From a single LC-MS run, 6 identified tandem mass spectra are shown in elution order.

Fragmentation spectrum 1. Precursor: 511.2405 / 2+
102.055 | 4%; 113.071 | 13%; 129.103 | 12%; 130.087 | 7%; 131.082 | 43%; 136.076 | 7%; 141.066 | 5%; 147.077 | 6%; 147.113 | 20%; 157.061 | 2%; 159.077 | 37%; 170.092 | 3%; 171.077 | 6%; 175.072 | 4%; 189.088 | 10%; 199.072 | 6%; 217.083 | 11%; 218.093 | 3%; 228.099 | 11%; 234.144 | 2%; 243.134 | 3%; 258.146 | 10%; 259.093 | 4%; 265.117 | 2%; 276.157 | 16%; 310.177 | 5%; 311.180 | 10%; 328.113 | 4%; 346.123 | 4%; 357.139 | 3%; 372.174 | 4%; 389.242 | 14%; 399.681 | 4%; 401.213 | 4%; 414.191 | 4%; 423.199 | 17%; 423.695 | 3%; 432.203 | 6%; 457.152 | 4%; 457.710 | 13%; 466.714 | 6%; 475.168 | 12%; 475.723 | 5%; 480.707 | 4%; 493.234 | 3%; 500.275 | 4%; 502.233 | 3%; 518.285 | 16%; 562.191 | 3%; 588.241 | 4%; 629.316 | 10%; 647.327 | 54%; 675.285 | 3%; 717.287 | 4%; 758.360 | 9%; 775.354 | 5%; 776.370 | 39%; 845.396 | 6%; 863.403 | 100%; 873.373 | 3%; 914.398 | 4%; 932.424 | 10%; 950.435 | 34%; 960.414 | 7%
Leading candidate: ASSEEEIEK
P(correct): 0.99
Matched intensity: 81%; Bonds covered: 8 of 8
Labelled peaks: [(102.06, "Imm-E"), (129.10, "y1-H2O"), (130.09, "y1-NH3"), (131.08, "a2"), (141.07, "b2-H2O"), (147.08, "internal SS-CO"), (147.11, "y1"), (157.06, "internal SS-H2O"), (159.08, "b2"), (175.07, "internal SS"), (189.09, "internal SE-CO"), (199.07, "internal SE-H2O"), (217.08, "internal SE"), (228.10, "b3-H2O"), (243.13, "internal EI"), (258.15, "y2-H2O"), (259.09, "internal EE"), (276.16, "y2"), (357.14, "b4-H2O"), (389.24, "y3"), (423.20, "y7-H2O^2+"), (423.70, "y7-NH3^2+"), (432.20, "y7^2+"), (466.71, "y8-H2O^2+"), (475.17, "internal SEEE"), (475.72, "y8^2+"), (500.28, "y4-H2O"), (502.23, "prec-H2O^2+"), (518.29, "y4"), (629.32, "y5-H2O"), (647.33, "y5"), (758.36, "y6-H2O"), (776.37, "y6"), (845.40, "y7-H2O"), (863.40, "y7"), (932.42, "y8-H2O"), (950.44, "y8")]

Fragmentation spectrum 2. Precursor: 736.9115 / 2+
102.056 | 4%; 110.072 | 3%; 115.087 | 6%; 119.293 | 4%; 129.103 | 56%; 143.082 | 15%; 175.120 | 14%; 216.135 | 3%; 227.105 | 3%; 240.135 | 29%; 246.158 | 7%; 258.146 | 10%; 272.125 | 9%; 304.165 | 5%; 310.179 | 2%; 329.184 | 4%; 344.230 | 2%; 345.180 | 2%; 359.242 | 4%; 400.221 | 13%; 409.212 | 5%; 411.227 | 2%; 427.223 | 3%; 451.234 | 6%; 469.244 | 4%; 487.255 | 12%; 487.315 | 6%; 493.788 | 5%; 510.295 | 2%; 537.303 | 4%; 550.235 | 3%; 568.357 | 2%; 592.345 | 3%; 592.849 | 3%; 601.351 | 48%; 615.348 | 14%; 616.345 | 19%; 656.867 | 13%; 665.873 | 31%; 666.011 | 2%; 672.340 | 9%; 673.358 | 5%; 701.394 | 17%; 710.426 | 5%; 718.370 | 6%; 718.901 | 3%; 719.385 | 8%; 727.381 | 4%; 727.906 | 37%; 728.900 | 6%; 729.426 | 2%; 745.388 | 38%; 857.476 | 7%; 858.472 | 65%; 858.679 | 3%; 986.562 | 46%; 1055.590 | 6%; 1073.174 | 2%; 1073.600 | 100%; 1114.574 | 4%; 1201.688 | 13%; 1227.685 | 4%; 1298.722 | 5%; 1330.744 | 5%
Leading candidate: AAEKSKLEEQIAR
P(correct): 0.99
Matched intensity: 80%; Bonds covered: 11 of 12
Labelled peaks: [(102.06, "Imm-E"), (115.09, "a2"), (143.08, "b2"), (175.12, "y1"), (216.14, "internal KS"), (240.14, "internal EK-H2O"), (246.16, "y2"), (258.15, "internal EK"), (272.13, "b3"), (329.18, "internal AEK"), (344.23, "internal KSK"), (345.18, "internal EKS"), (359.24, "y3"), (400.22, "b4"), (469.24, "b5-H2O"), (487.26, "b5"), (493.79, "y8^2+"), (537.30, "y9^2+"), (592.35, "y10-H2O^2+"), (592.85, "y10-H2O^2+ M+1"), (601.35, "y10^2+"), (615.35, "b6"), (616.35, "y5"), (656.87, "y11-H2O^2+"), (665.87, "y11^2+"), (701.39, "y12^2+"), (710.43, "b7-H2O"), (727.38, "y6-H2O"), (727.91, "prec-H2O^2+"), (745.39, "y6"), (857.48, "b8"), (858.47, "y7"), (986.56, "y8"), (1055.59, "y9-H2O"), (1073.60, "y9"), (1114.57, "b10"), (1201.69, "y10"), (1330.74, "y11")]

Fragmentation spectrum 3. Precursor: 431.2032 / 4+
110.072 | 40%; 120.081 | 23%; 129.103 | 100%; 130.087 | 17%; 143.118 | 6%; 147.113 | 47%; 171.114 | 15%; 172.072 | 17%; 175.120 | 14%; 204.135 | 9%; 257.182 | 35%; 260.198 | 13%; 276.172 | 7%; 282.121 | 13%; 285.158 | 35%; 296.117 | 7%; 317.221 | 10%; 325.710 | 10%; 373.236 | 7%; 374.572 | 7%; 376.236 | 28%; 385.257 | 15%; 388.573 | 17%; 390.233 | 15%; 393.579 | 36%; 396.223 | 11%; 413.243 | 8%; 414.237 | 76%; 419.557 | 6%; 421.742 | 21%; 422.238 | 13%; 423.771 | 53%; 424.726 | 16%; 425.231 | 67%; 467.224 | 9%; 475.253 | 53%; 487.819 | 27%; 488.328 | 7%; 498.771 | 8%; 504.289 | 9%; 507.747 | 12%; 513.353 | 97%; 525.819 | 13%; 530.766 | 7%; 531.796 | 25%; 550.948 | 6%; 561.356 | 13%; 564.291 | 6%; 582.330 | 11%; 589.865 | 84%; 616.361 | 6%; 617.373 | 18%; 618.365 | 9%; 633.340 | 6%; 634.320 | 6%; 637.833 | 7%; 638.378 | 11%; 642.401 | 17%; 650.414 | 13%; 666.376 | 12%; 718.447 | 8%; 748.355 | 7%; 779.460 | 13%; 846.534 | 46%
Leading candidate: DHNSHAPM[Oxidation]VHIYER
P(correct): 0.90
Matched intensity: 6%; Bonds covered: 4 of 13
Labelled peaks: [(110.07, "Imm-H"), (175.12, "y1"), (296.12, "b5^2+"), (467.22, "y3"), (530.77, "y8^2+")]
Likely co-fragmented peptide: LGFKPVHPIRK/3 at m/z 431.28, with y1 147.11, b2 171.11, y4 513.35, b6 642.40, y5 650.41, b7 779.46, y7 846.53

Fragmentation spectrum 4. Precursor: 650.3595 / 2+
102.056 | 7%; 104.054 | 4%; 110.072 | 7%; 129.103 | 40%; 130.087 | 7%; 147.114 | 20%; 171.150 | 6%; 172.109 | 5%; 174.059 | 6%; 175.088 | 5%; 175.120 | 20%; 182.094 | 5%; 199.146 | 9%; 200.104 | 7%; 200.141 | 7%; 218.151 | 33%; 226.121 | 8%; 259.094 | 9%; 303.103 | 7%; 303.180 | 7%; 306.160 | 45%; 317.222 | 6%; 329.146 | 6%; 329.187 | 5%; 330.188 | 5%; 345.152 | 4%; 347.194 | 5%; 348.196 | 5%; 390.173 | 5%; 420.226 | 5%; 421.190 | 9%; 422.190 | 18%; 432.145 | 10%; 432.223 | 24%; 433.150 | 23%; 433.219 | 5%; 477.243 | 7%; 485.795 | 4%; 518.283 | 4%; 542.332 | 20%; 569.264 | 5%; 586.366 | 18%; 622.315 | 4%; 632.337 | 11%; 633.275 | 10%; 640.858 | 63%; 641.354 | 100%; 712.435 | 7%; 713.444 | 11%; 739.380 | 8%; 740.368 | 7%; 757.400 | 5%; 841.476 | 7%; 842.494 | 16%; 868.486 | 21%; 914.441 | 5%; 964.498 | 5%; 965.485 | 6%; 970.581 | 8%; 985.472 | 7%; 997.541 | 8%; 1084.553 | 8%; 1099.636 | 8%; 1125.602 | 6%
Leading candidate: VVVAVREDEGAR
P(correct): 0.90
Matched intensity: 29%; Bonds covered: 4 of 11
Labelled peaks: [(102.06, "Imm-E"), (171.15, "a2"), (175.12, "y1"), (199.15, "b2"), (303.18, "y3"), (432.22, "y4"), (641.35, "prec-H2O^2+"), (868.49, "b8"), (914.44, "y8-NH3"), (985.47, "y9-NH3"), (997.54, "b9"), (1084.55, "y10-NH3"), (1125.60, "b11")]

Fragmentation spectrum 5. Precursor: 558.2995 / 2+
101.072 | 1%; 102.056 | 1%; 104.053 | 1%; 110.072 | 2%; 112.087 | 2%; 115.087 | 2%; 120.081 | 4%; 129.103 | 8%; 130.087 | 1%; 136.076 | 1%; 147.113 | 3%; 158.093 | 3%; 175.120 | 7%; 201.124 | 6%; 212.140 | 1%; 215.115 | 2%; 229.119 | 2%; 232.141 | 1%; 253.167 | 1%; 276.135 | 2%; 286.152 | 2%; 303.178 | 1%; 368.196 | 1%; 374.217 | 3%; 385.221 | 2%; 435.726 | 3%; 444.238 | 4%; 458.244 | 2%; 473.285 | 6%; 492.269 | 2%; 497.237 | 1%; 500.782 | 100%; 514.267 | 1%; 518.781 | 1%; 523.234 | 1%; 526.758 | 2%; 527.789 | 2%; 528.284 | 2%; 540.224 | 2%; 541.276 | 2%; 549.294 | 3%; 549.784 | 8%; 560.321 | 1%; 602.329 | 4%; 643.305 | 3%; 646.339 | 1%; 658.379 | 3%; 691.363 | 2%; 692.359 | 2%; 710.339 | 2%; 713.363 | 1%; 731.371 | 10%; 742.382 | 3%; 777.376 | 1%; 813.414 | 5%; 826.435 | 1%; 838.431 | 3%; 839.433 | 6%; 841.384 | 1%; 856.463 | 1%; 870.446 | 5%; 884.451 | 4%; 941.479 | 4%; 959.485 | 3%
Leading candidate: DLREEVAAGR
P(correct): 0.99
Matched intensity: 74%; Bonds covered: 9 of 9
Labelled peaks: [(102.06, "Imm-E"), (112.09, "Imm-R-NH3"), (158.09, "y1-NH3"), (175.12, "y1"), (201.12, "a2"), (215.12, "y2-NH3"), (229.12, "b2"), (232.14, "y2"), (286.15, "y3-NH3"), (303.18, "y3"), (368.20, "b3-NH3"), (374.22, "y4"), (385.22, "b3"), (435.73, "y8-NH3^2+"), (444.24, "y8^2+"), (473.29, "y5"), (492.27, "y9-NH3^2+"), (497.24, "b4-NH3"), (500.78, "y9^2+"), (514.27, "b4"), (549.29, "prec-H2O^2+"), (549.78, "prec-NH3^2+"), (602.33, "y6"), (643.31, "b5"), (713.36, "y7-H2O"), (731.37, "y7"), (742.38, "b6"), (813.41, "b7"), (870.45, "y8-NH3"), (884.45, "b8"), (941.48, "b9")]

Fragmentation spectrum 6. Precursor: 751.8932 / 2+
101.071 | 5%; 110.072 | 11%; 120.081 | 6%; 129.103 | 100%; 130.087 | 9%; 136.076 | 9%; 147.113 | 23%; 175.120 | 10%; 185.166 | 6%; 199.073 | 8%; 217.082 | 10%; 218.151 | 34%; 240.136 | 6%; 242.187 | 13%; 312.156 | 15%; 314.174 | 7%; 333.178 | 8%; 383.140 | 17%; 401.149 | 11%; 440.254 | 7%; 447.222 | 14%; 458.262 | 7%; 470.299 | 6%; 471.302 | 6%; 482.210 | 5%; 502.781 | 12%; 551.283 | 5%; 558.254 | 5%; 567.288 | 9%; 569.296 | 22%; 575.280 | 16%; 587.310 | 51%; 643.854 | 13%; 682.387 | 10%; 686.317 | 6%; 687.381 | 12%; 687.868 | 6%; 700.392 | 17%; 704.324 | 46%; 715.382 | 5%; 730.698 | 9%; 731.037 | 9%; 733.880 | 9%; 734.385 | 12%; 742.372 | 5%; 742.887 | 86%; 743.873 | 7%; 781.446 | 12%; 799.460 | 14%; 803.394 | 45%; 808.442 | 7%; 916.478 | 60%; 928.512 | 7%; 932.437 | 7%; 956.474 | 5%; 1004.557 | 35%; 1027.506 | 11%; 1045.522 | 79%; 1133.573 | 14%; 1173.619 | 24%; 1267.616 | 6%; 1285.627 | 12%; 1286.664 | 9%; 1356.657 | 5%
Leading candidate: ESLKELVEQNDAK
P(correct): 0.99
Matched intensity: 75%; Bonds covered: 11 of 12
Labelled peaks: [(101.07, "Imm-Q"), (129.10, "y1-H2O"), (130.09, "y1-NH3"), (147.11, "y1"), (199.07, "b2-H2O"), (217.08, "b2"), (218.15, "y2"), (242.19, "internal LK"), (312.16, "b3-H2O"), (333.18, "y3"), (440.25, "b4-H2O"), (447.22, "y4"), (458.26, "b4"), (470.30, "internal KELV"), (558.25, "y5-NH3"), (569.30, "b5-H2O"), (575.28, "y5"), (587.31, "b5"), (643.85, "y11^2+"), (682.39, "b6-H2O"), (686.32, "y6-H2O"), (700.39, "b6"), (704.32, "y6"), (742.89, "prec-H2O^2+"), (781.45, "b7-H2O"), (799.46, "b7"), (803.39, "y7"), (916.48, "y8"), (928.51, "b8"), (1027.51, "y9-H2O"), (1045.52, "y9"), (1173.62, "y10"), (1267.62, "b11-H2O"), (1285.63, "b11")]

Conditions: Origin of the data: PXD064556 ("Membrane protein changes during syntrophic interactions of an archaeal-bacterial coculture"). The study's record names Nitratidesulfovibrio vulgaris str. Hildenborough and Methanococcus maripaludis S2. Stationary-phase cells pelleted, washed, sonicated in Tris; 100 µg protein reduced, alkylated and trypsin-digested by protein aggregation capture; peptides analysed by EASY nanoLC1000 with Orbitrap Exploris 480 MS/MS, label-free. Experimental condition: material: whole cells; medium: CCMA medium, anaerobic, 37 °C; time: stationary phase. Proteins were digested with trypsin. The mass spectrometer used was Orbitrap Exploris 480, with HCD as the fragmentation method.